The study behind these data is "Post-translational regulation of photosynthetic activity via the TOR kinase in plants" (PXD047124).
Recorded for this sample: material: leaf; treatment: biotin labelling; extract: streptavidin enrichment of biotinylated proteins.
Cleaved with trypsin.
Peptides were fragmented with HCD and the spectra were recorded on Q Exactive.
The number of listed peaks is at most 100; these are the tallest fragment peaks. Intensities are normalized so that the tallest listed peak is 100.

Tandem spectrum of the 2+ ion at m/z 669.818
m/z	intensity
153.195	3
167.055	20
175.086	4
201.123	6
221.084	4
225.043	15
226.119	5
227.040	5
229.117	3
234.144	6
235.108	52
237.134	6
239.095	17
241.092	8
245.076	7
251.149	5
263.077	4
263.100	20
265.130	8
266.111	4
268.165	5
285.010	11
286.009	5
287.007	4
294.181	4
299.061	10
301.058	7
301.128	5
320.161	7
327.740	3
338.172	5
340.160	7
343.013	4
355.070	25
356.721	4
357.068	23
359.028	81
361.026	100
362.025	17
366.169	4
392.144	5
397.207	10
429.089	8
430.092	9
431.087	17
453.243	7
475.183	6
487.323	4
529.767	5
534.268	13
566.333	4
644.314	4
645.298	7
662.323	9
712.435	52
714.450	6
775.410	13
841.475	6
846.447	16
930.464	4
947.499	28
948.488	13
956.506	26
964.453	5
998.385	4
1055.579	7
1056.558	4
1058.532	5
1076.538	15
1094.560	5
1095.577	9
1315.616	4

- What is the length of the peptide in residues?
  11 residues.

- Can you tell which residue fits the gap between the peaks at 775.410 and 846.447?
  The step is 71.037; alanine (A) has residue mass 71.037 and matches it.

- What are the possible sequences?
  DFETAIQHYSK - firm

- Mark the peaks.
  234.144 = y2, 397.207 = y3, 534.268 = y4, 662.323 = y5, 775.410 = y6, 846.447 = y7, 947.499 = y8, 1076.538 = y9, 263.100 = b2, 392.144 = b3, 644.314 = y5-H2O, 645.298 = y5-NH3, 930.464 = y8-NH3, 1058.532 = y9-H2O, 529.767 = y9-H2O^2, 475.183 = b4-H2O, 235.108 = a2

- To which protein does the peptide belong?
  Hsp70-Hsp90 organizing protein 3-like (LOC104215282, A0A1U7VEK0, Nicotiana sylvestris), residues 272 to 282; number of other genes with the same peptide: 5.

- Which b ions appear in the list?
  b2 and b3.